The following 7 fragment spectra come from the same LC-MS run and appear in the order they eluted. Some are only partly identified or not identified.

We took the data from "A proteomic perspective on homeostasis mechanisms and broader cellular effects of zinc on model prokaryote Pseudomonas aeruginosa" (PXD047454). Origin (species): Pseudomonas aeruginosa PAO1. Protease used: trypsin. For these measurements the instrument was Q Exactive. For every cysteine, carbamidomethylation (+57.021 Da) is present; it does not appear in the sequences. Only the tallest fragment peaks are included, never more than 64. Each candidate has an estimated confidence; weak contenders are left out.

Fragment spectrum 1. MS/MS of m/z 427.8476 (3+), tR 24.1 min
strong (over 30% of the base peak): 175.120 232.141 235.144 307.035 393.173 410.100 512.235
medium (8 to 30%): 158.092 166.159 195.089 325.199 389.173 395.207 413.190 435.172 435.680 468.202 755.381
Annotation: -
Peptide candidates: no confident match

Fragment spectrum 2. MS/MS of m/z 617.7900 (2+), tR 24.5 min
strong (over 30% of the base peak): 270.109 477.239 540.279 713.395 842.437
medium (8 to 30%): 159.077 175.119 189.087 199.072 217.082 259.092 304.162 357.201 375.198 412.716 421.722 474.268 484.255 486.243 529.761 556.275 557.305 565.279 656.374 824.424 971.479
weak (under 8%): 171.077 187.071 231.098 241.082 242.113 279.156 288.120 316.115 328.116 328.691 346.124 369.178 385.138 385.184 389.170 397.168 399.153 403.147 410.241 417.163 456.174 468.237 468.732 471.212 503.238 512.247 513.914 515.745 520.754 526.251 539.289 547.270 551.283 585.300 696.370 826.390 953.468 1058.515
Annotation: -
Peptide candidates: no confident match

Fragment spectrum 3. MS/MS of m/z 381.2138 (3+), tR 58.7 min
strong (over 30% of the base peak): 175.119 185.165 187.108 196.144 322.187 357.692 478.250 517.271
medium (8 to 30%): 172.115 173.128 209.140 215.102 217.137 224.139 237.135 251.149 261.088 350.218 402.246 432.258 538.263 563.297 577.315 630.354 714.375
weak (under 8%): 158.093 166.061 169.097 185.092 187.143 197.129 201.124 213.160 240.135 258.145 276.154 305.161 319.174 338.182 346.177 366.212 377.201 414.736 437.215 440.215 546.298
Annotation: -
Peptide candidates: unknown

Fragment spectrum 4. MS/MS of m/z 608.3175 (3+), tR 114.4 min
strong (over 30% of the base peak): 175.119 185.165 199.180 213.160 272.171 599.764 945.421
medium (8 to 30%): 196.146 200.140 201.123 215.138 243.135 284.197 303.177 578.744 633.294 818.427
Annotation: -
Peptide candidates: unassigned

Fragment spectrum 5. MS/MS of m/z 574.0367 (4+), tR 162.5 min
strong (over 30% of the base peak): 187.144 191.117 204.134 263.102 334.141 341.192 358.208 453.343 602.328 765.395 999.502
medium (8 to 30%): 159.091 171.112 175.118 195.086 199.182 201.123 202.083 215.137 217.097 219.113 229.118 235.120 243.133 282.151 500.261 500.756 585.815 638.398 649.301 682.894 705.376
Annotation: -
Peptide candidates: no peptide assigned

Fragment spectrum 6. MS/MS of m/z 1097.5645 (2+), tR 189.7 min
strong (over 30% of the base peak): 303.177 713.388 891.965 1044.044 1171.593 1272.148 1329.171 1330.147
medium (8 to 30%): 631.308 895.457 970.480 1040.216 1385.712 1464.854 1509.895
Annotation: -
Peptide candidates: no peptide assigned

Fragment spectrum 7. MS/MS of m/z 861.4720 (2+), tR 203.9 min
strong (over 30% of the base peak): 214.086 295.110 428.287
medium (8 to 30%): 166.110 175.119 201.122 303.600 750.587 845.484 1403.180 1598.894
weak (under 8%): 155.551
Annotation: 428.287 [y4], 845.484 [y8], 295.110 [b2]
Peptide candidates:
- FM[Oxidation]LQDLLGNFVPALK | weak